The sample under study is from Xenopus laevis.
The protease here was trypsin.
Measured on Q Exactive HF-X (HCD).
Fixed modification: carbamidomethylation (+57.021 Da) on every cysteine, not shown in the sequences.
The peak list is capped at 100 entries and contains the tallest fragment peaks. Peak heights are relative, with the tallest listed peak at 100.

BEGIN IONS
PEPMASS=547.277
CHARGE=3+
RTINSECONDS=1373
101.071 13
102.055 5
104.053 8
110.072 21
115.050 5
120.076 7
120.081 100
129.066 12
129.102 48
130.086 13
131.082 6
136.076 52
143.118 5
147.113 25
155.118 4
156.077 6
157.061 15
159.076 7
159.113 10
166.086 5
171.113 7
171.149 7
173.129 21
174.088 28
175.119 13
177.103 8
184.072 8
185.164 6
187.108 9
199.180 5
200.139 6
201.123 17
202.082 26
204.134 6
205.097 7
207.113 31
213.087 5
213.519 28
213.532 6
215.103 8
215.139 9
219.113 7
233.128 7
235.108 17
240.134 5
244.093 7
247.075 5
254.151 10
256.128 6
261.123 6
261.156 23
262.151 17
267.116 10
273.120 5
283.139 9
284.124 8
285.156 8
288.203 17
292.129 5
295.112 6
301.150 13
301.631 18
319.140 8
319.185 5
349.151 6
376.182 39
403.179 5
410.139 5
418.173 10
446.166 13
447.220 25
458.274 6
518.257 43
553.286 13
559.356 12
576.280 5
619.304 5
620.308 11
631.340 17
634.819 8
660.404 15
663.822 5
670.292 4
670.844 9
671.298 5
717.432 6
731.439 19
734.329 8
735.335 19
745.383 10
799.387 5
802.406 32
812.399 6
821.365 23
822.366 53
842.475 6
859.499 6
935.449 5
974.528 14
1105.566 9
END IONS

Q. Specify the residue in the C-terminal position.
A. K, that is, lysine.

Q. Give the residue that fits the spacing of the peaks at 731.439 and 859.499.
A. The separation is 128.060, consistent with glutamine (Q) at residue mass 128.059.

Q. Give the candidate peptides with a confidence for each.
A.
#1 NSVAYMDQATGNLKK: 99%

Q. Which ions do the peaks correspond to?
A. 101.07 imm Q, 104.05 imm M, 129.10 y1-H2O+, 130.09 y1-NH3+, 136.08 imm Y, 147.11 y1+, 174.09 a2+, 184.07 b2-H2O+, 202.08 b2+, 273.12 internal-TGN, 283.14 b3-H2O+, 284.12 b3-NH3+, 285.16 internal-GNL, 301.15 b3+, 410.14 internal-YMD, 553.29 y10++, 559.36 y5+, 634.82 y11++, 660.40 y6+, 731.44 y7+, 842.48 y8-NH3+, 859.50 y8+, 974.53 y9+, 1105.57 y10+

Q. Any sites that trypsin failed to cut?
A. 1, located after K14.

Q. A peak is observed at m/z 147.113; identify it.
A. That peak, m/z 147.113, is y1+: the last residue (K), charge 1+.

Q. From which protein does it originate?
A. Collagen alpha-1(II) chain (col1a1.S, Q802B5), residues 1357 to 1371; number of other genes with the same peptide: 2.

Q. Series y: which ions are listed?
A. y1, y5, y6, y7, y8, y9, y10 and y11.